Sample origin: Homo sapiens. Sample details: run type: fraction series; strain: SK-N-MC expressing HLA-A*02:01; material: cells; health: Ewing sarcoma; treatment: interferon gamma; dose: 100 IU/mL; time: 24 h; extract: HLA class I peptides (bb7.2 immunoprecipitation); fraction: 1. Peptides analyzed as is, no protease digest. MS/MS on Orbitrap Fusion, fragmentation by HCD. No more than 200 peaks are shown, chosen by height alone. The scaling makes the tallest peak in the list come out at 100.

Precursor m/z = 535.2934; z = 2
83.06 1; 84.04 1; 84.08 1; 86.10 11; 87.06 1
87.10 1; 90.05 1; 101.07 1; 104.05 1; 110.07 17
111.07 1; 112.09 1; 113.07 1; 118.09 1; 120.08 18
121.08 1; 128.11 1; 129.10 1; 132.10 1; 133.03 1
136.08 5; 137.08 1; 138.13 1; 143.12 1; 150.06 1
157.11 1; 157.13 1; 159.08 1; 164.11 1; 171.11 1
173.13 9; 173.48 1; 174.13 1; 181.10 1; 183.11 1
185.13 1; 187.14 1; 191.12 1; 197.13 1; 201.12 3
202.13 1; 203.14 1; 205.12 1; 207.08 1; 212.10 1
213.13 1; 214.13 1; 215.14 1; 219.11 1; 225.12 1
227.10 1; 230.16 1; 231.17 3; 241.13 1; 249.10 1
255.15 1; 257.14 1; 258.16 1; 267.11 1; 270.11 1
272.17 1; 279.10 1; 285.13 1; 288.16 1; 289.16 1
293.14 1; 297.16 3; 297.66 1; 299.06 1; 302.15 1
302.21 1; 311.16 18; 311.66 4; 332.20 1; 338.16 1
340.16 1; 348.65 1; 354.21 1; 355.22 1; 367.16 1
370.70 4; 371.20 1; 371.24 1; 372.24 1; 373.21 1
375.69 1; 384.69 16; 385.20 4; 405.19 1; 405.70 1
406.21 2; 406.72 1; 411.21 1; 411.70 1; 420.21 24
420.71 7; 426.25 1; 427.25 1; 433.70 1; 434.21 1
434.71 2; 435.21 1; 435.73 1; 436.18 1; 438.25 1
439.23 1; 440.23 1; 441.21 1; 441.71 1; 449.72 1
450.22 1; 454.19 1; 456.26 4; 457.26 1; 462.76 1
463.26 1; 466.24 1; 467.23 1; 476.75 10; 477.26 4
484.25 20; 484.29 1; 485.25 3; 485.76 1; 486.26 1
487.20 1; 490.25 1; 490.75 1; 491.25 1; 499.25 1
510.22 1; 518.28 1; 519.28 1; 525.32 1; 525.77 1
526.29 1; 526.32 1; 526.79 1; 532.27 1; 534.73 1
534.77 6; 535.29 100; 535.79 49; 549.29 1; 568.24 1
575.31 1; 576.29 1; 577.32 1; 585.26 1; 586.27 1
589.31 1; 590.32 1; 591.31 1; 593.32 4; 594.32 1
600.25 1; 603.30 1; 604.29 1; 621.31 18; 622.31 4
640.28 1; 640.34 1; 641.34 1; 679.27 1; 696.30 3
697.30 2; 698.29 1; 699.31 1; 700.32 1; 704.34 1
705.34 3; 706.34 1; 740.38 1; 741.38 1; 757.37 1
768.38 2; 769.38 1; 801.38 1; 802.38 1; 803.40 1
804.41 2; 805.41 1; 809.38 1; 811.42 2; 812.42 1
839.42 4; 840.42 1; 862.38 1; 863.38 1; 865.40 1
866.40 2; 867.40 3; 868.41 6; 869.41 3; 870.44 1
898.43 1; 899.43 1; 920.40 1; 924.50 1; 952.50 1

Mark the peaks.
* 84.04 = imm. E-18
* 86.10 = imm. L/I
* 87.10 = imm. L/I isotope
* 110.07 = imm. H
* 111.07 = imm. H isotope
* 112.09 = imm. R-17
* 118.09 = y_1
* 120.08 = imm. F
* 121.08 = imm. F isotope
* 157.13 = internal AL-28
* 185.13 = internal AL
* 191.12 = internal FA-28
* 219.11 = internal FA
* 227.10 = internal PE
* 230.16 = a_2
* 231.17 = y_2
* 241.13 = b_2-17
* 249.10 = internal EH-18
* 257.14 = internal HF-28
* 258.16 = b_2
* 267.11 = internal EH
* 285.13 = internal HF
* 302.15 = b_5-18^2
* 302.21 = y_3
* 311.16 = b_5^2
* 311.66 = b_5^2 isotope
* 332.20 = internal FAL
* 375.69 = b_6-18^2
* 384.69 = b_6^2
* 385.20 = b_6^2 isotope
* 411.21 = b_7-18^2
* 411.70 = b_7-18^2 isotope
* 420.21 = b_7^2
* 420.71 = b_7^2 isotope
* 456.26 = a_4
* 457.26 = a_4 isotope
* 466.24 = b_4-18
* 467.23 = b_4-17
* 476.75 = b_8^2
* 477.26 = b_8^2 isotope
* 484.25 = b_4
* 485.25 = b_4 isotope
* 486.26 = b_4 2nd isotope
* 526.29 = parent-18^2
* 526.79 = parent-18^2 isotope
* 535.29 = parent^2
* 535.79 = parent^2 isotope
* 593.32 = a_5
* 594.32 = a_5 isotope
* 603.30 = b_5-18
* 604.29 = b_5-17
* 621.31 = b_5
* 622.31 = b_5 isotope
* 740.38 = a_6
* 741.38 = a_6 isotope
* 768.38 = b_6
* 769.38 = b_6 isotope
* 811.42 = a_7
* 812.42 = a_7 isotope
* 839.42 = b_7
* 840.42 = b_7 isotope
* 924.50 = a_8
* 952.50 = b_8

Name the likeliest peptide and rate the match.
RTPEHFALV
Match probability: 99%
Lower-ranked matches: nothing close
Apparently also in the isolation window: GLPPGDSNQLA/2 at m/z 534.77, with y_1 90.05, b_2 171.11, y_2 203.14, y_5 532.27, y_8 801.38, b_9 866.40, y_9 898.43